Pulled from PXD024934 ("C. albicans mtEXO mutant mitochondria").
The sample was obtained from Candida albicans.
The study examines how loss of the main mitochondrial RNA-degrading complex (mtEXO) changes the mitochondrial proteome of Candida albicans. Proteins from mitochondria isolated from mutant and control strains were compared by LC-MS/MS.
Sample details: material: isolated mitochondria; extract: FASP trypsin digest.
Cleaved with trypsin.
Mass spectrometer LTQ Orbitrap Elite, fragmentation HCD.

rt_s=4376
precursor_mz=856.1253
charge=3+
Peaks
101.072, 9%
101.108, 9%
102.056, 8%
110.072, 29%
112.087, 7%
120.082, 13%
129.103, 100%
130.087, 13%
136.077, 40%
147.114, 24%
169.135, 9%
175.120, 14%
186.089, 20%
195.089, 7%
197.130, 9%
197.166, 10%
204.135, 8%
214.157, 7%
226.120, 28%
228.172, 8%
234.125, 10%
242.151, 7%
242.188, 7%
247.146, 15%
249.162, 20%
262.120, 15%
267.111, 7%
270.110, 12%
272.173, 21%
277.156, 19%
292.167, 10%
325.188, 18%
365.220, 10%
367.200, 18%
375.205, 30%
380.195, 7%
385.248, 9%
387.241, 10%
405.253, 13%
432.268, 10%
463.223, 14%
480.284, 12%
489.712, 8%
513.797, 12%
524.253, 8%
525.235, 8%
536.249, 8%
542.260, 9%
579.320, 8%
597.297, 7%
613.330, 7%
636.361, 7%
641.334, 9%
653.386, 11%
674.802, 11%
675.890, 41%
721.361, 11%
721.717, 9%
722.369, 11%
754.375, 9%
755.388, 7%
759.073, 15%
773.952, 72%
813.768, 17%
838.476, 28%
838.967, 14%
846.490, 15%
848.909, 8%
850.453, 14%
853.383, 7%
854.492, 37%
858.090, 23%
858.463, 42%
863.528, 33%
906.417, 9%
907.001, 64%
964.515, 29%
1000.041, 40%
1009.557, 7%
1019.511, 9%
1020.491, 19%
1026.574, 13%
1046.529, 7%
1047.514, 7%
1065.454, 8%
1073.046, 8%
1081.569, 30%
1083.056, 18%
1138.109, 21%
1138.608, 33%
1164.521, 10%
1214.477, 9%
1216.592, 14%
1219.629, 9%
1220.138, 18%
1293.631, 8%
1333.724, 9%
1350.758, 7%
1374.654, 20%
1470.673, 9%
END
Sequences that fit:
#1 KYLYADHEPVPQVYPLPQRPR (confident)
Elemental formula: C120H180N32O31
Bond coverage: 15 of 20
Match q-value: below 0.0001
Order not shown by the fragments: P9-V10, P11-Q12, P15-L16, P17-R19
Annotated peaks:
101.072: immonium Q
101.108: a(1)
102.056: immonium E
110.072: immonium H
112.087: immonium R-NH3
136.077: immonium Y
169.135: int. PV-CO
175.120: y(1)
197.130: int. PV
226.120: int. PQ
249.162: int. YL-CO
267.111: int. HE
272.173: y(2)
277.156: int. YL
292.167: b(2)
325.188: int. VPQ
387.241: b(3)-H2O
405.253: b(3)
432.268: y(7)++
463.223: int. LYAD
513.797: y(8)++
636.361: y(5)-NH3
653.386: y(5)
675.890: y(11)++
721.361: b(12)++
754.375: b(6)
759.073: y(19)+++
773.952: y(13)++
838.476: y(14)++
846.490: y(7)-NH3
850.453: parent-NH3+++
863.528: y(7)
907.001: y(15)++
964.515: y(16)++
1000.041: y(17)++
1009.557: y(8)-NH3
1020.491: b(8)
1026.574: y(8)
1073.046: y(18)-NH3++
1081.569: y(18)++
1138.109: y(19)++
1138.608: y(19)++ isotope
1216.592: b(10)
1219.629: y(20)++
1220.138: y(20)++ isotope
1333.724: y(11)-NH3
1350.758: y(11)